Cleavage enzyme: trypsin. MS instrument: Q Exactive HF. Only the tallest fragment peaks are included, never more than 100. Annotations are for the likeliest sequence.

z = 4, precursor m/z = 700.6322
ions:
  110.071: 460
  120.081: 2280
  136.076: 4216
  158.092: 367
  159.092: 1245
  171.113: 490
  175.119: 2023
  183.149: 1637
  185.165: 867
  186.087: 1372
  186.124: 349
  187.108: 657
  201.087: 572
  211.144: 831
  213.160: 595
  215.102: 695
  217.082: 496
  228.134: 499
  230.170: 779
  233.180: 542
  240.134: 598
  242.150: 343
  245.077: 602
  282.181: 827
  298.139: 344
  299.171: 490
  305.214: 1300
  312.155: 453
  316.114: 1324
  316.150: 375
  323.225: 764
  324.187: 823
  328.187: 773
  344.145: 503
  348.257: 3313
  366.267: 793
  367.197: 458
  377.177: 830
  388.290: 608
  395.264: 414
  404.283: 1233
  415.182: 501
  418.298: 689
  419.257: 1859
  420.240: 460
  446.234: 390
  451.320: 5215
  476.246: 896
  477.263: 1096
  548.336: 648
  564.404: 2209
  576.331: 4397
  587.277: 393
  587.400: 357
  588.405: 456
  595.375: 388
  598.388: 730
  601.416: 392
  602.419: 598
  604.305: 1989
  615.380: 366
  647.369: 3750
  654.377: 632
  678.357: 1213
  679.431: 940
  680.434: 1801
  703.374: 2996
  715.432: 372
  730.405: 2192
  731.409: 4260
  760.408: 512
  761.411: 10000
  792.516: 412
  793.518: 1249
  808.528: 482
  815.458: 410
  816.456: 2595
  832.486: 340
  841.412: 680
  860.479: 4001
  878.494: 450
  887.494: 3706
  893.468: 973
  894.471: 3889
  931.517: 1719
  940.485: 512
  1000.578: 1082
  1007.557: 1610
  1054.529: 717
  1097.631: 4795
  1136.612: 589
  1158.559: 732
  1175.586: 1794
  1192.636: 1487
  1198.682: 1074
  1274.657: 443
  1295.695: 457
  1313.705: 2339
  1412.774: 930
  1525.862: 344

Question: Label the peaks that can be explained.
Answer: y1 175.119, y3 377.177, y4 476.246, y5 604.305, y6 703.374, y7 816.456, y8 887.494, y9 1000.578, y10 1097.631, y11 1198.682, y12 1313.705, y13 1412.774, y14 1525.862, b1 420.240, b2 477.263, b3 576.331, b4 647.369, b5 761.411, b6 860.479, b7 931.517, b9 1175.586, b10 1274.657, y1-NH3 158.092, y5-NH3 587.277, y12-H2O 1295.695, b9-NH3 1158.559, a3 548.336, a6 832.486, int. VA 171.113, int. PI-CO 183.149, int. VL-CO 185.165, int. AN 186.087, int. VS 187.108, int. AE 201.087, int. PI 211.144, int. VL 213.160, int. DV 215.102, int. DT 217.082, int. VQ 228.134, int. ED 245.077, int. PIA 282.181, int. VDT-H2O 298.139, int. AED 316.114, int. VDT 316.150, int. DVL 328.187, int. EDV 344.145, int. PIAL 395.264, int. VAED 415.182, tag ion 305.214

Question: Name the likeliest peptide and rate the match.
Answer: (+304.21)-DGVANVAEDVLVDTPIALVQVSDR
Match probability: 99%
Another precursor seems to contribute: (+304.21)-NPVDYIQGLLDLK(+304.21), charge 3, m/z 699.41; its peaks: y1 451.320, y2 564.404, b3 615.380, y3 679.431, b4 730.405, y4 792.516, b5 893.468